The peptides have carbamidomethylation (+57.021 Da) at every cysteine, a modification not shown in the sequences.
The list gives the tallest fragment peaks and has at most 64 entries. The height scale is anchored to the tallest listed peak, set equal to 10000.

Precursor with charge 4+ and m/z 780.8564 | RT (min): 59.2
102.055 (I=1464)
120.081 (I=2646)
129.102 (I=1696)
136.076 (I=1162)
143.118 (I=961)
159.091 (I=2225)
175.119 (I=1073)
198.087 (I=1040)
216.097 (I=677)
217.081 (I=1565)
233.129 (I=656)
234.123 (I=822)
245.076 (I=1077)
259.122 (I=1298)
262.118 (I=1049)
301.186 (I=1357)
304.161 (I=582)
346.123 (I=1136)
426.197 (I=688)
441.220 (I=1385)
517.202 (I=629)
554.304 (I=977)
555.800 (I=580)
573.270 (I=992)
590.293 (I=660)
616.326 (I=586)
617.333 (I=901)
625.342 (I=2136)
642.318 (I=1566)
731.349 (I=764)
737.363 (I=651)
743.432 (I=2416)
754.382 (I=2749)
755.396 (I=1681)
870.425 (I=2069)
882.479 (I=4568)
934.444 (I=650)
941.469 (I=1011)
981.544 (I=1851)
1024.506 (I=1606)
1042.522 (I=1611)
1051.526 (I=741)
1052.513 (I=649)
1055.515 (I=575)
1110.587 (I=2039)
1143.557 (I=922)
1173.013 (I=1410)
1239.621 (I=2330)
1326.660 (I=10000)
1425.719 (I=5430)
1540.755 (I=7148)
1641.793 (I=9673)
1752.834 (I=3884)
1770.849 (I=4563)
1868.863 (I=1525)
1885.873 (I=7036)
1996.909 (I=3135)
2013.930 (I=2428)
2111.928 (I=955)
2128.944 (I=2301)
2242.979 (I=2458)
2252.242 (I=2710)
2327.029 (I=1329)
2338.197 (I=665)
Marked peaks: 102.055 Imm-E | 120.081 Imm-F | 159.091 Imm-W | 175.119 y1 | 198.087 b3-18 | 216.097 b3 | 217.081 int. TD | 234.123 int. NF-28 | 245.076 int. DE | 262.118 int. NF | 304.161 y2 | 346.123 int. DET | 426.197 b5-17 | 441.220 y3 | 517.202 int. WTND | 554.304 y4 | 555.800 y9(2+) | 573.270 b6-17 | 590.293 b6 | 625.342 y5 | 737.363 y6-17 | 754.382 y6 | 882.479 y7 | 934.444 y16-18(2+) | 981.544 y8 | 1110.587 y9 | 1173.013 y20(2+) | 1239.621 y10 | 1326.660 y11 | 1425.719 y12 | 1540.755 y13 | 1641.793 y14 | 1752.834 y15-18 | 1770.849 y15 | 1868.863 y16-17 | 1885.873 y16 | 1996.909 y17-18 | 2111.928 y18-18 | 2327.029 y20-18
First choice: GTGINFWTNDEDETDVSEEVKEALHER
P(correct): 0.99
Other contenders: nothing close
PTMs: none; Formula: C132H198N36O52; Precursor neutral mass: 3119.396 Da; Order not fixed by the main ion series: G1-G3, I4-F6, T8-E11

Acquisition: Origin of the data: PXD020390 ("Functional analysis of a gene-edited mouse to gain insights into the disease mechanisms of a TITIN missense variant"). Source species: Mus musculus. The sample: material: heart. The digesting enzyme was trypsin. Spectra from Q Exactive.